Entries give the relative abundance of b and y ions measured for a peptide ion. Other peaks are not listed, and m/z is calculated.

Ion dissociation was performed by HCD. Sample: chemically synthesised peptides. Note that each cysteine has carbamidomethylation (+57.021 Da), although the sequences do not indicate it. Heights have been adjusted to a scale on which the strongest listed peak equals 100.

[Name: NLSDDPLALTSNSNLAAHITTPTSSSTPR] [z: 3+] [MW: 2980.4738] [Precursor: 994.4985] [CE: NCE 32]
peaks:
1426.729 25% y14, 1377.681 15% y27^2, 1355.691 37% y13
1284.654 57% y12, 1276.651 11% y25^2, 1219.138 80% y24^2
1170.611 11% y23^2, 1147.595 45% y11, 1114.069 68% y22^2
1078.551 89% y21^2, 1034.511 100% y10, 1022.009 89% y20^2
971.485 42% y19^2, 933.464 31% y9, 927.969 21% y18^2
832.416 92% y8, 826.394 14% b8, 713.868 12% y14^2
545.220 18% b5, 430.193 14% b4, 315.166 11% b3
272.172 13% y2, 228.134 68% b2
END

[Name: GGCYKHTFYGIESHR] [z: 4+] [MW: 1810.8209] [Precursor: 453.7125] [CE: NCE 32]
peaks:
1171.499 6% b10, 951.414 3% b8, 861.421 18% y7
804.346 3% b7, 698.358 46% y6, 642.795 2% b11^2
641.337 10% y5, 586.253 34% b10^2, 557.742 9% b9^2
528.253 98% y4, 476.211 9% b8^2, 431.214 20% y7^2
402.677 9% b7^2, 399.210 100% y3, 352.153 5% b6^2
349.683 9% y6^2, 321.172 2% y5^2, 312.178 27% y2
275.081 25% b3, 264.630 8% y4^2, 200.109 27% y3^2
175.119 41% y1, 156.593 13% y2^2, 115.050 12% b2
END

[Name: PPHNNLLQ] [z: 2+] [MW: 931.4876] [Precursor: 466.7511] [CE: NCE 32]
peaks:
786.426 18% b7, 673.342 58% b6, 560.258 44% b5
446.215 6% b4, 337.174 8% b6^2, 332.172 3% b3
280.632 45% b5^2, 260.160 13% y2, 223.611 2% b4^2
195.113 2% b2, 147.076 100% y1
END

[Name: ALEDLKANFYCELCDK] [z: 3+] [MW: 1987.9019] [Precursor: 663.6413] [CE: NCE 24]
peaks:
1319.539 4% y10, 1248.502 3% y9, 1165.589 3% b10
1134.459 2% y8, 1002.525 13% b9, 987.391 10% y7
959.440 3% y15^2, 902.898 100% y14^2, 855.457 6% b8
838.376 28% y13^2, 824.328 33% y6, 780.863 14% y12^2
741.414 1% b7, 724.321 9% y11^2, 583.298 1% b10^2
567.733 2% y8^2, 542.282 3% b5, 535.254 8% y4
501.766 3% b9^2, 494.199 5% y7^2, 429.198 3% b4
428.232 2% b8^2, 422.170 7% y3, 412.667 6% y6^2
314.171 4% b3, 262.140 3% y2, 185.128 33% b2
147.113 2% y1
END

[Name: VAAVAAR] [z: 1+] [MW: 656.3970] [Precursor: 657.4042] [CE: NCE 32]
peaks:
483.293 9% b6, 416.262 6% y4, 412.255 26% b5
341.218 43% b4, 317.193 13% y3, 246.156 10% y2
242.150 94% b3, 175.119 100% y1, 171.113 25% b2
END

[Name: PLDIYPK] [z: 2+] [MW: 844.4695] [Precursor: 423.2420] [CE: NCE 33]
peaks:
748.424 19% y6, 635.340 20% y5, 602.318 4% b5
520.313 7% y4, 439.255 13% b4, 407.229 19% y3
326.171 37% b3, 244.166 100% y2, 211.144 9% b2
147.113 16% y1
END

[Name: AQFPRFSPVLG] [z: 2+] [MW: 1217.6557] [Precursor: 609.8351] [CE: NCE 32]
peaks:
1030.547 100% b9, 1019.567 26% y9, 931.478 3% b8
872.499 24% y8, 834.426 25% b7, 747.394 5% b6
600.325 3% b5, 515.777 2% b9^2, 466.243 17% b8^2
417.716 6% b7^2, 385.245 3% y4, 347.171 4% b3
200.103 33% b2, 189.123 38% y2
END

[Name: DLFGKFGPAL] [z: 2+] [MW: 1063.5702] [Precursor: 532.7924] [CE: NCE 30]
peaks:
933.483 4% b9, 836.466 100% y8, 765.393 6% b7
708.372 2% b6, 689.398 74% y7, 632.377 11% y6
504.282 13% y5, 433.208 1% b4, 418.737 17% y8^2
376.187 4% b3, 357.213 7% y4, 300.192 11% y3
229.118 49% b2, 203.139 2% y2, 132.102 15% y1
END

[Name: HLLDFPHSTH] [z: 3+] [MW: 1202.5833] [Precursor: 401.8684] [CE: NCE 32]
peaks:
840.363 16% y7, 626.330 36% b5, 578.268 63% y5
481.215 50% y4, 479.261 90% b4, 364.234 15% b3
363.172 17% y6^2, 344.156 75% y3, 289.638 58% y5^2
257.124 30% y2, 251.150 100% b2, 241.111 36% y4^2
156.077 100% y1
END

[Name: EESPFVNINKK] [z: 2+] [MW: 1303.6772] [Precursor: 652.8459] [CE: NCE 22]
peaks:
1158.579 3% b10, 1046.599 17% y9, 959.567 47% y8
916.441 3% b8, 862.515 7% y7, 715.446 13% y6
616.378 22% y5, 590.246 2% b5, 588.325 16% y10^2
523.803 100% y9^2, 502.335 4% y4, 480.287 57% y8^2
389.251 8% y3, 346.124 16% b3, 275.208 5% y2
259.092 18% b2, 147.113 9% y1
END

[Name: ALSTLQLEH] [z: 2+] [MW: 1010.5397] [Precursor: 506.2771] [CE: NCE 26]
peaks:
940.510 1% y8, 827.426 100% y7, 740.394 18% y6
639.346 19% y5, 526.262 13% y4, 486.292 1% b5
470.759 3% y8^2, 414.217 7% y7^2, 398.203 7% y3
373.208 3% b4, 370.701 2% y6^2, 320.177 2% y5^2
285.119 5% y2, 272.160 6% b3, 185.128 33% b2
156.077 8% y1
END

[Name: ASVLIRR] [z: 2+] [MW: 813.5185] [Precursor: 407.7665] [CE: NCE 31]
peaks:
656.457 12% y5, 640.414 28% b6, 557.388 27% y4
444.304 15% y3, 372.248 71% y6^2, 371.229 12% b4
331.220 13% y2, 328.732 31% y5^2, 279.198 23% y4^2
258.145 15% b3, 175.119 100% y1, 159.076 21% b2
END